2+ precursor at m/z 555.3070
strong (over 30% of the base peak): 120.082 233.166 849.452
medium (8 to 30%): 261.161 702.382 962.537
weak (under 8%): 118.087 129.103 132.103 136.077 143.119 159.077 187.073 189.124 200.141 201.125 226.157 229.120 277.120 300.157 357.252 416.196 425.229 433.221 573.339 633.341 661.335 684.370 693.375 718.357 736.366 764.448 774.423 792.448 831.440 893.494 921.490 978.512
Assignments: 120.082: immonium F | 132.103: y1 | 159.077: int(EG-CO) | 187.073: int(EG) | 189.124: y2 | 201.125: int(VE-CO) | 229.120: int(VE) | 233.166: a2 | 261.161: b2 | 277.120: int(FE) | 300.157: y3-H2O | 425.229: y7++ | 433.221: int(FER) | 573.339: y5 | 684.370: y6-H2O | 693.375: b5 | 702.382: y6 | 764.448: a6 | 792.448: b6 | 831.440: y7-H2O | 849.452: y7 | 893.494: a7 | 921.490: b7 | 962.537: y8 | 978.512: b8
Rank 1: FLFERVEGI, probability 99%
PTMs: none; Elemental formula: C53H80N12O14; Cleavages seen: 8 of 8; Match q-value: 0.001; Protein: Histone deacetylase 11 (HDAC11, Q96DB2); Residues whose order the peaks leave open: none

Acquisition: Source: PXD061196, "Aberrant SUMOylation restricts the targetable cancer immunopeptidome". Sample species: Homo sapiens. Sample conditions: strain: Karpas-1106P; material: cells (cell line); health: primary mediastinal large B-cell lymphoma; extract: HLA class-I bound peptides (W6/32 immunopurification). The peptides were measured without protease digestion. Peptides were fragmented with HCD and the spectra were recorded on Q Exactive.